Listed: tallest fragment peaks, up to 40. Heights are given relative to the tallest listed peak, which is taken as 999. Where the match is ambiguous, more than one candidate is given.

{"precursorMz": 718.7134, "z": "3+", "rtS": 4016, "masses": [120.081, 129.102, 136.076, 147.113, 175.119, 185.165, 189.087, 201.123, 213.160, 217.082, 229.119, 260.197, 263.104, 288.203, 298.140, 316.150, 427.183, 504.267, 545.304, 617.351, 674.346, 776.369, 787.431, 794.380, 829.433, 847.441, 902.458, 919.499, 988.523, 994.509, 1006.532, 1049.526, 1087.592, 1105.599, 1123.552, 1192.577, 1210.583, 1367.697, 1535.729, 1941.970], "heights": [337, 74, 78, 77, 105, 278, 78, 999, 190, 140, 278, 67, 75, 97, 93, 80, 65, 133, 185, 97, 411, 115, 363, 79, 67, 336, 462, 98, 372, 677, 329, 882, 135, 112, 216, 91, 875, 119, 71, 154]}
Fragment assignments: 175.119 is y1, 288.203 is y2, 545.304 is y4, 674.346 is y5, 787.431 is y6, 902.458 is y7, 1049.526 is y8, 1535.729 is y13, 1941.970 is y17, 213.160 is b2, 919.499 is b9, 1006.532 is b10, 1105.599 is b11, 1367.697 is b13, 988.523 is b10-H2O, 1087.592 is b11-H2O, 185.165 is a2, 201.123 is DI-CO internal, 229.119 is DI internal, 263.104 is FD internal, 120.081 is immonium F
Best hit: LVIVGHGENSVFDIEQELR
Est. probability: 0.99
Calculated mass: 2153.1117 Da | Error: +3.1 ppm | Bonds covered: 11 of 18 | Neutral mass: 2153.118 Da

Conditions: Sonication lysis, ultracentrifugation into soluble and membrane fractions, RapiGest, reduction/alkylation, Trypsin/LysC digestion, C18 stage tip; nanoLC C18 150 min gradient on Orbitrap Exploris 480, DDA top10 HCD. Peptides were produced with trypsin as the protease. Measurements were performed with Orbitrap Exploris 480 as the instrument.